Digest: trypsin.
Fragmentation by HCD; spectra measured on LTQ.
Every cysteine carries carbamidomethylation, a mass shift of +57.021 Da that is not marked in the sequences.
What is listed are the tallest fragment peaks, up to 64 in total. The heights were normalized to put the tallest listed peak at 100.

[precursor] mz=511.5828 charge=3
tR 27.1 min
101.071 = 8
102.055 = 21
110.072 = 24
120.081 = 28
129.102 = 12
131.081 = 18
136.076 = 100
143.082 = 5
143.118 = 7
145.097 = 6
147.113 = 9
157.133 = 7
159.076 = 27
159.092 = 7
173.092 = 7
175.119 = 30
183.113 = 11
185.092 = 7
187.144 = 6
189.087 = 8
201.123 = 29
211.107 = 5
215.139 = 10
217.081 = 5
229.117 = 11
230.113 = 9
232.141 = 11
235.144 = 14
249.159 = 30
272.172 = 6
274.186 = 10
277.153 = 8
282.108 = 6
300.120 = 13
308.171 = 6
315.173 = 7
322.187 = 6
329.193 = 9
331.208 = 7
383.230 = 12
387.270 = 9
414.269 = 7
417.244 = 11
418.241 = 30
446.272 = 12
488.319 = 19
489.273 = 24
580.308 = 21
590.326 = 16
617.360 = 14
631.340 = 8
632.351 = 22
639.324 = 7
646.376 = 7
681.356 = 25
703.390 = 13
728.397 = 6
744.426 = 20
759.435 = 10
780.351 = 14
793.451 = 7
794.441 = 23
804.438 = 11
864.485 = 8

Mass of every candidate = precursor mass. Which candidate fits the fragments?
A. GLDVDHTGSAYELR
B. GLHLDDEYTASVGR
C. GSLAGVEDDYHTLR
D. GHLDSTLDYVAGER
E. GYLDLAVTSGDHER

Result: B, GLHLDDEYTASVGR.

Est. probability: 0.99
Identified fragments: 136.076 = immonium Y | 175.119 = y1 | 418.241 = y4 | 110.072 = immonium H | 489.273 = y5 | 102.055 = immonium E | 590.326 = y6 | 780.351 = b7 | 232.141 = y2 | 143.118 = a2 | 331.208 = y3 | 308.171 = b3